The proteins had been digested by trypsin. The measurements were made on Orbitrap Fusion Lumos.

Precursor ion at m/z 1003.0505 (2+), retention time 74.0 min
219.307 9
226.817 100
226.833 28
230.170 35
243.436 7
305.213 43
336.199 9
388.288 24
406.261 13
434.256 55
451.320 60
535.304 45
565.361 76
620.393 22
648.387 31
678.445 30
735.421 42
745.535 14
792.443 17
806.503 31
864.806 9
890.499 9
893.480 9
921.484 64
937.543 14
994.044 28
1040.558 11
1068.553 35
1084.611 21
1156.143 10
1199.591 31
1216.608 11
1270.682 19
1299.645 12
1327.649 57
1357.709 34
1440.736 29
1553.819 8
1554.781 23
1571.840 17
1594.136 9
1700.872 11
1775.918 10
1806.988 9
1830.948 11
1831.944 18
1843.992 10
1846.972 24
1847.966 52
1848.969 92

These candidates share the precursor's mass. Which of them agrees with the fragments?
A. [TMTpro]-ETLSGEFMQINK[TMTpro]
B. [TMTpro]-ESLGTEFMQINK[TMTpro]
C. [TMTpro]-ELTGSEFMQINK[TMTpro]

Answer: A
The counts of b and y ions that match are 20 for A, 15 for B and 17 for C.

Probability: 99%
Peak labels:
451.320  y1
565.361  y2
678.445  y3
806.503  y4
937.543  y5
1084.611  y6
1270.682  y8
1357.709  y9
1571.840  y11
434.256  b1
535.304  b2
648.387  b3
735.421  b4
792.443  b5
921.484  b6
1068.553  b7
1199.591  b8
1327.649  b9
1440.736  b10
1554.781  b11
1553.819  y11-H2O
406.261  a1
620.393  a3
1040.558  a7
994.044  precursor-H2O^2
305.213  intact tag